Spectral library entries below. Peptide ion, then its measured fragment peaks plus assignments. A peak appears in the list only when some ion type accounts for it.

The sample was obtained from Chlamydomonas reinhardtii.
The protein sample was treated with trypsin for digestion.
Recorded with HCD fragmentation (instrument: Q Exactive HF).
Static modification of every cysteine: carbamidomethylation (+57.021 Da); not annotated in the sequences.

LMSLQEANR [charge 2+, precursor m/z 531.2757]
101.072 8 <imm. Q>
104.053 7 <imm. M>
112.087 4 <imm. R-NH3>
158.093 5 <y1-NH3>
173.128 20 <SL-CO internal>
175.119 22 <y1>
201.124 7 <SL internal>
217.137 78 <a2>
219.080 6 <MS internal>
242.150 4 <LQ internal>
245.132 24 <b2>
289.163 5 <y2>
300.149 6 <y5-H2O^2+>
314.153 14 <b3-H2O>
332.165 11 <b3>
360.198 17 <y3>
489.242 22 <y4>
599.289 6 <y5-H2O>
600.276 11 <y5-NH3>
617.300 32 <y5>
730.387 18 <y6>
799.401 5 <y7-H2O>
800.389 7 <y7-NH3>
817.416 100 <y7>
948.456 15 <y8>
Certainty: very high

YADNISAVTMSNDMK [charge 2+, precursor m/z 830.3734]
129.102 9 <y1-H2O>
136.076 100 <imm. Y>
147.112 9 <y1>
200.139 10 <NI-CO internal>
202.082 14 <SN internal>
207.113 47 <a2>
228.136 8 <NI internal>
230.078 36 <DN internal>
235.108 41 <b2>
261.123 8 <y2-NH3>
278.153 20 <y2>
301.113 15 <ADN internal>
317.109 11 <SND internal>
343.162 12 <DNI internal>
350.135 25 <b3>
386.202 8 <NISA internal>
393.179 8 <y3>
447.151 10 <b4-NH3>
464.177 26 <b4>
507.224 8 <y4>
549.266 15 <a5>
577.254 12 <b5>
594.255 34 <y5>
725.293 21 <y6>
826.345 39 <y7>
925.416 21 <y8>
996.447 19 <y9>
1083.478 71 <y10>
1196.553 10 <y11>
Certainty: very high

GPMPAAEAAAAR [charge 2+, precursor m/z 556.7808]
104.053 31 <imm. M>
127.087 59 <a2>
141.102 22 <PA-CO internal>
155.082 96 <b2>
169.097 22 <PA internal>
175.119 30 <y1>
240.134 11 <PAA internal>
414.222 29 <y9^2+>
459.270 19 <y5>
519.267 14 <y11-H2O^2+>
659.346 36 <y7>
730.387 31 <y8>
827.436 100 <y9>
958.477 16 <y10>
Certainty: very high

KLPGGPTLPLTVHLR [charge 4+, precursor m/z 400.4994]
110.072 26 <imm. H>
175.119 35 <y1>
212.103 23 <PGG internal>
213.134 13 <y3^2+>
279.175 13 <y7^3+>
279.510 13 <y7^3+ isotope>
409.255 19 <y7-H2O^2+>
418.261 43 <y7^2+>
425.263 27 <y3>
436.255 15 <b5-NH3>
451.263 20 <LTVH internal>
453.282 23 <b5>
524.333 31 <y4>
525.330 15 <y9^2+>
625.378 100 <y5>
633.367 20 <b7-H2O>
651.385 15 <b7>
738.465 44 <y6>
835.507 25 <y7>
Certainty: very high